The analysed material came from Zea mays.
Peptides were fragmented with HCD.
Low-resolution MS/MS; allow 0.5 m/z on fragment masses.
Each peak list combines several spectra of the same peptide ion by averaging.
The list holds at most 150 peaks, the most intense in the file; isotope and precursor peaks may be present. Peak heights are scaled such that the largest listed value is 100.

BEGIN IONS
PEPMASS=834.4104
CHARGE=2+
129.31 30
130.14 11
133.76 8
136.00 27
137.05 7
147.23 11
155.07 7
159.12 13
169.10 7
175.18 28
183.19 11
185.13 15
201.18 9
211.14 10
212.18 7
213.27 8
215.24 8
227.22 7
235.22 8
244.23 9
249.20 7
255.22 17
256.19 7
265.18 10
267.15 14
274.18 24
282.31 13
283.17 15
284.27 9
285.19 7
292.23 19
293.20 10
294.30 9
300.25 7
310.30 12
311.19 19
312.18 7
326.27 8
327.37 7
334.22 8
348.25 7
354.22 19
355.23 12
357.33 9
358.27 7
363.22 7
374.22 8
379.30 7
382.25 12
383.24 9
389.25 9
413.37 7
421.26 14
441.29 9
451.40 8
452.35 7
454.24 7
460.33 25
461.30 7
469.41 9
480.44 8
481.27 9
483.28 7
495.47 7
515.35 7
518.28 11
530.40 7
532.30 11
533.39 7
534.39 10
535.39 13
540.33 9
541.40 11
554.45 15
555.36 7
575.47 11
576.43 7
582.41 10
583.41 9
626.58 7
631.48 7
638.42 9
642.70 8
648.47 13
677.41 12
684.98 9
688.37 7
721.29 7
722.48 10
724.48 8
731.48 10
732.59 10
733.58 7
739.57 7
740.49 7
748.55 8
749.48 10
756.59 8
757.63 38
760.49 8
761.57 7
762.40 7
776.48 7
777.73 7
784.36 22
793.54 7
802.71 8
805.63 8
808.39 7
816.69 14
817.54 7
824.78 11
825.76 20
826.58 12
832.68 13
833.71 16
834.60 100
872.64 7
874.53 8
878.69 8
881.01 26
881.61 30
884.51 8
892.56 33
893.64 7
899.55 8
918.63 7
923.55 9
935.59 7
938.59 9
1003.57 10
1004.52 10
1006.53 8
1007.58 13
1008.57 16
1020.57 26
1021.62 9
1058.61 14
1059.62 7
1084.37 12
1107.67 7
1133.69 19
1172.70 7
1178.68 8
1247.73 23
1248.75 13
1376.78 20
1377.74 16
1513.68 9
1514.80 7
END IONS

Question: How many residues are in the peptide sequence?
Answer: Its length is 15 residues.

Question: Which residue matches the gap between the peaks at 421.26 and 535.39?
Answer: With a residue mass of 114.04, asparagine (N) matches the gap of 114.13.

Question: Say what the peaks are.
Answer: b2 = 155.07, y1 = 175.18, b3-H2O = 274.18, b3 = 292.23, y3 = 389.25, b4 = 421.26, y4 = 460.33, y4 isotope = 461.30, b5-NH3 = 518.28, b5 = 535.39, y5 = 575.47, b6 = 648.47, y6 = 688.37, y13 2+ = 757.63, b7 = 776.48, prec-H2O 2+ = 825.76, y8-H2O = 874.53, y8 = 892.56, y8 isotope = 893.64, y9-NH3 = 1003.57, y9 = 1020.57, y9 isotope = 1021.62, y10 = 1133.69, y11 = 1247.73, y11 isotope = 1248.75, y12 = 1376.78, y12 isotope = 1377.74, y13 = 1513.68, y13 isotope = 1514.80

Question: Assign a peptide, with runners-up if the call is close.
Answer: GPHENLQGFLDAVDR
Confidence: 99%

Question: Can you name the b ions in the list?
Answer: b2, b3, b4, b5, b6 and b7.

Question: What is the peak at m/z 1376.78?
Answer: m/z 1376.78 is assigned as y12, that is, the last 12 residues (ENLQGFLDAVDR), charge 1+.

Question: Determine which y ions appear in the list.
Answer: y1, y3, y4, y5, y6, y8, y9, y10, y11, y12 and y13.